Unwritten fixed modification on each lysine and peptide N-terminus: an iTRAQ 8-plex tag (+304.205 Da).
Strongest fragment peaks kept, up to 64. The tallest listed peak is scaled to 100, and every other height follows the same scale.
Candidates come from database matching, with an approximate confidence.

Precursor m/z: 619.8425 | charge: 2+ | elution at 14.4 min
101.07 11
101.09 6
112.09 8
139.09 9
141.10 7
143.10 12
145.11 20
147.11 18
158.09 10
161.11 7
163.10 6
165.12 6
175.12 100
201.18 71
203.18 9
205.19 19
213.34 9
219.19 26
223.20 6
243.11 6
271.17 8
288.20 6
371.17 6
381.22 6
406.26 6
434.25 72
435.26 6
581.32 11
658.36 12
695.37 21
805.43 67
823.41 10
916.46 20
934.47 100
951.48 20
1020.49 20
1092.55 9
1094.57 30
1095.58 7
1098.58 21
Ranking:
1. EFNQQIR (prob. 0.99)
Calculated mass: 1237.6722 Da | Mass error: -1.4 ppm | Intensity explained: 45% | Observed mass: 1237.670 Da
Assigned peaks: 175.12 [y1], 434.25 [b1], 805.43 [y6], 695.37 [b3], 951.48 [b5], 658.36 [y5], 101.07 [imm Q], 581.32 [b2], 158.09 [y1-NH3], 823.41 [b4], 271.17 [y2-NH3], 112.09 [imm R-NH3], 288.20 [y2], 406.26 [a1], 243.11 [internal-NQ], 371.17 [internal-NQQ]

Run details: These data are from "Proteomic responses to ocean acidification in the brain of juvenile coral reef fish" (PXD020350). Organism of origin: Acanthochromis polyacanthus. Sample conditions: material: whole brain; time: juvenile, 5 weeks old; extract: protein, tryptic peptides, SCX fractionated; mixed channels: control and elevated CO2 (short-term, long-term, inter-generational) for sensitive and tolerant parental phenotypes. Peptides were generated by digestion with trypsin. Instrument for these spectra: Q Exactive HF.